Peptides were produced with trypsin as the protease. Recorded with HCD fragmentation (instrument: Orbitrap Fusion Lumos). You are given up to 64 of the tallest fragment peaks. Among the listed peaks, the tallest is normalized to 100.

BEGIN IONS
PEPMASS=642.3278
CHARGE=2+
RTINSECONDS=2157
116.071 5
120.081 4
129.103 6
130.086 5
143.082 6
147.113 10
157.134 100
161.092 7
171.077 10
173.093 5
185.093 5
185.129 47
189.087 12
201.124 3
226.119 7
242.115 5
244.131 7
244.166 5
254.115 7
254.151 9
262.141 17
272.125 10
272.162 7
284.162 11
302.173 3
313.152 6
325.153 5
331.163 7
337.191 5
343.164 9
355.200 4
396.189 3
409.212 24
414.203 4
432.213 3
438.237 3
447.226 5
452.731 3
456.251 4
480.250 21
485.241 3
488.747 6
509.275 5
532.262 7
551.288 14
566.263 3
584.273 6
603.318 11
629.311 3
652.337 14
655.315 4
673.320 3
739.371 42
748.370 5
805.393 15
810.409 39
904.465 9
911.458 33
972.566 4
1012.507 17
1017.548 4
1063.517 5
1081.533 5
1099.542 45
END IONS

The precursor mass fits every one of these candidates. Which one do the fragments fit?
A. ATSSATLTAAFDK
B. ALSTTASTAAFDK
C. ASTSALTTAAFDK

Best fit: B

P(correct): 99%
Ion assignments:
ion	m/z
a2	157.134
b2	185.129
y11	1099.542
y7	739.371
y8	810.409
y9	911.458
y3	409.212
y4	480.250
y10	1012.507
y2	262.141
y6	652.337
y5	551.288
ST internal	189.087
LST-H2O internal	284.162
ST-H2O internal	171.077
y1	147.113
b3-H2O	254.151
ST-CO internal	161.092
ASTA internal	331.163
b3	272.162
y2-H2O	244.131
y1-H2O	129.103
AA internal	143.082
y9-H2O^2	447.226
TA internal	173.093
y11-H2O	1081.533
y1-NH3	130.086
a3	244.166
b4-H2O	355.200
F immonium	120.081
b5-H2O	456.251
LST internal	302.173
LS internal	201.124